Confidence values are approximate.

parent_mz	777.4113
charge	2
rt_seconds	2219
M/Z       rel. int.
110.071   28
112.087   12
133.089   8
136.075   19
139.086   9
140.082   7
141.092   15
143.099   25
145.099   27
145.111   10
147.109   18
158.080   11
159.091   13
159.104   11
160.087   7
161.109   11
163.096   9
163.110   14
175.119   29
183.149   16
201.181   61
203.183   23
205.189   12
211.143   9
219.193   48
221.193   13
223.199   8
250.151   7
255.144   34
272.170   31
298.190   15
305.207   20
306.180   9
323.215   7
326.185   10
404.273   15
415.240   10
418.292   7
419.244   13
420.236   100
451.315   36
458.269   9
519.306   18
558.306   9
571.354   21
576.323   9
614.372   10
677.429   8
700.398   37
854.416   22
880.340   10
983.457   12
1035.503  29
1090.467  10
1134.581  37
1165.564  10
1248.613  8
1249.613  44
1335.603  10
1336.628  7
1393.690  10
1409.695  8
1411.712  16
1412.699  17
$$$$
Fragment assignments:
175.119,y_1+
272.170,y_2+
458.269,y_4+
571.354,y_5+
700.398,y_6+
1035.503,y_9+
1134.581,y_10+
420.236,b_1+
519.306,b_2+
576.323,b_3+
854.416,b_5+
983.457,b_6+
255.144,y_2-NH3+
1165.564,b_8-H2O+
112.087,R-NH3 immonium
136.075,Y immonium
Peptide call: [iTRAQ8plex]-DVGYDELSVPR (high)
Formula: C61[13C]7H108N17[15N]O23
Explained intensity: 37%
From protein: CHK kinase-like domain-containing protein (C7M84_008743, A0A3R7MCG4)
Location: 136-146
Neutral mass: 1552.808 Da

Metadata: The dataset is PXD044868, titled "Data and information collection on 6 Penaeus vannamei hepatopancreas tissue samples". The material is from Penaeus vannamei. Sample conditions: material: hepatopancreas; treatment: white spot syndrome virus infection; time: 12 h post infection. The peptides result from digestion with trypsin. Instrument of acquisition: Q Exactive HF.